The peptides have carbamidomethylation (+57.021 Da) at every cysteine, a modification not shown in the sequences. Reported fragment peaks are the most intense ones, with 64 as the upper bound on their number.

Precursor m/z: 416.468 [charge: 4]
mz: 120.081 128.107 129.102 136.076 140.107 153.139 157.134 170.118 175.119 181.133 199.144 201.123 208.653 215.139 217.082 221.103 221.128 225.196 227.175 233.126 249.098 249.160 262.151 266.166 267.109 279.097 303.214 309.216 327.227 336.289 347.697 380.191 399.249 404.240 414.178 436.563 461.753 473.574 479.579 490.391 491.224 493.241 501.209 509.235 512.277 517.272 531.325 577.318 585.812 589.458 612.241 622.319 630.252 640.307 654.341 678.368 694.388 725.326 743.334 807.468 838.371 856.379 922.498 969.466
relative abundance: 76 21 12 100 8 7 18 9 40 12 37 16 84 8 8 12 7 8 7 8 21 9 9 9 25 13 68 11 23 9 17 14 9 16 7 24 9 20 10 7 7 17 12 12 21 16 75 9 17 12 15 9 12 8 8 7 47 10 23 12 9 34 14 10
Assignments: 175.119 [y(1)], 303.214 [y(2)], 208.653 [y(3)²⁺], 531.325 [y(4)], 266.166 [y(4)²⁺], 694.388 [y(5)], 347.697 [y(5)²⁺], 807.468 [y(6)], 404.240 [y(6)²⁺], 922.498 [y(7)], 461.753 [y(7)²⁺], 512.277 [y(8)²⁺], 585.812 [y(9)²⁺], 654.341 [y(10)²⁺], 436.563 [y(10)³⁺], 479.579 [y(11)³⁺], 517.272 [y(12)³⁺], 493.241 [b(4)], 640.307 [b(5)], 856.379 [b(7)], 969.466 [b(8)], 838.371 [b(7)-H2O], 199.144 [a(2)], 217.082 [internal-TD], 249.098 [internal-EH-H2O], 267.109 [internal-EH], 279.097 [internal-YD], 380.191 [internal-LEH], 414.178 [internal-EHF], 501.209 [internal-HFTD], 120.081 [Imm-F], 136.076 [Imm-Y]
Possible peptides:
  (ac)-ALEHFTDLYDIKR - 99%
Modified residues: acetylation on the N-terminus; Formula: C76H115N19O23; Cleavages seen: 12 of 12; Stretches of unproven order: none

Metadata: Species of origin: Homo sapiens. Experimental condition: strain: A549; material: cells; treatment: TNF-alpha; extract: FLAG-TNF receptor complex pull-down, in-gel digestion; method: SILAC labelling; fraction: 2. Proteolytic enzyme: trypsin. Dissociation method: HCD.